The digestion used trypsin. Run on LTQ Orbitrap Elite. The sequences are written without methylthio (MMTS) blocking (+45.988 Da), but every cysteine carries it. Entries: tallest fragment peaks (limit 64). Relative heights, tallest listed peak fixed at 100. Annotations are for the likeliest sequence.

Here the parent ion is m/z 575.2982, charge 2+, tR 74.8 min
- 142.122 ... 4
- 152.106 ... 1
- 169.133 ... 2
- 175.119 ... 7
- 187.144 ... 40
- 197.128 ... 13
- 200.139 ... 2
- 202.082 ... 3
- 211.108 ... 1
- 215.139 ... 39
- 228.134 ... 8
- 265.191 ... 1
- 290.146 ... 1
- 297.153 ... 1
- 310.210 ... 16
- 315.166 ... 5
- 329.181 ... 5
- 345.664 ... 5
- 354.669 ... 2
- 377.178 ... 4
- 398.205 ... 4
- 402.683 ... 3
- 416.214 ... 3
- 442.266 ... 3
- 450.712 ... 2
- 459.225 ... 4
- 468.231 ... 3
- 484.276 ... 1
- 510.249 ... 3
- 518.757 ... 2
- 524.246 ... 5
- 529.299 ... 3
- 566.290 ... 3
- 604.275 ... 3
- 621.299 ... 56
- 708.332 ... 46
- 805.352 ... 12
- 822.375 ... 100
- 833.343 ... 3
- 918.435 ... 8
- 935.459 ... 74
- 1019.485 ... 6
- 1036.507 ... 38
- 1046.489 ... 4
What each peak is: y1 +R (175.119); y2 +D (290.146); y3 +S (377.178); y4 +F (524.246); y5 +P (621.299); y6 +S (708.332); y6²⁺ (354.669); y7 +N (822.375); y8 +I (935.459); y8²⁺ (468.231); y9 +T (1036.507); y9²⁺ (518.757); b2 +IT (215.139); b4 +IN (442.266); b5 +S (529.299); y5-NH3 (604.275); y6-H2O²⁺ (345.664); y7-NH3 (805.352); y7-H2O²⁺ (402.683); y8-NH3 (918.435); y8-H2O²⁺ (459.225); y9-NH3 (1019.485); b2-H2O (197.128); b3-H2O (310.210); a2 (187.144); precursor-H2O²⁺ (566.290); internal IN-CO (200.139); internal NS (202.082); internal IN (228.134); internal INS (315.166); internal TIN (329.181); internal TINS (416.214)
Likeliest peptide: ITINSPFSDR, very high, 99%
Modifications: none; Elemental formula: C50H80N14O17; Backbone bonds with an ion: 9 of 9; Precursor neutral mass: 1148.582 Da; Residues the ladder does not order: none